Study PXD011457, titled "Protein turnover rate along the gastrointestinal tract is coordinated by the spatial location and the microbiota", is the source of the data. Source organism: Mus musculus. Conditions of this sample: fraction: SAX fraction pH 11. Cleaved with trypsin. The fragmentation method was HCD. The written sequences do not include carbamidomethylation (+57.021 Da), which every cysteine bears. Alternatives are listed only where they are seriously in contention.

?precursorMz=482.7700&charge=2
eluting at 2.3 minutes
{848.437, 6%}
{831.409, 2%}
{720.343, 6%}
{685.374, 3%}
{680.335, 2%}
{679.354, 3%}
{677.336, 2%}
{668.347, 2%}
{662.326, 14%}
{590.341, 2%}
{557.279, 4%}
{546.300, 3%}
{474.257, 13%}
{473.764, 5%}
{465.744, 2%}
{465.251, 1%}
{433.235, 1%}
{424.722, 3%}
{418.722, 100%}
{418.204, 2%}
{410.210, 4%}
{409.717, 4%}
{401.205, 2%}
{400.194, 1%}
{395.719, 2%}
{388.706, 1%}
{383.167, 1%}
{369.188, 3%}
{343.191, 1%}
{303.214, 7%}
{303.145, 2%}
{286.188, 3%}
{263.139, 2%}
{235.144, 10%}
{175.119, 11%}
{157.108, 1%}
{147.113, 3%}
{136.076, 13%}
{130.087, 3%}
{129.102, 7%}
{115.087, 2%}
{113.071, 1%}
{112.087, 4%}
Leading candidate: VYRQDRK [confident]
Modifications: none
Theoretical neutral mass: 963.5250 Da
Matched intensity: 41%
Backbone bonds with an ion: 5 of 6
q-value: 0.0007
Measured neutral mass: 963.525 Da
Peak assignments: 147.113 = y1, 303.214 = y2, 546.300 = y4, 433.235 = y6++, 263.139 = b2, 662.326 = b5, 409.717 = b6++, 129.102 = y1-H2O, 130.087 = y1-NH3, 286.188 = y2-NH3, 685.374 = y5-NH3, 343.191 = y5-NH3++, 848.437 = y6-NH3, 424.722 = y6-NH3++, 401.205 = b6-NH3++, 235.144 = a2, 473.764 = prec-H2O++, 474.257 = prec-NH3++, 400.194 = int. RQD, 112.087 = immonium R-NH3, 136.076 = immonium Y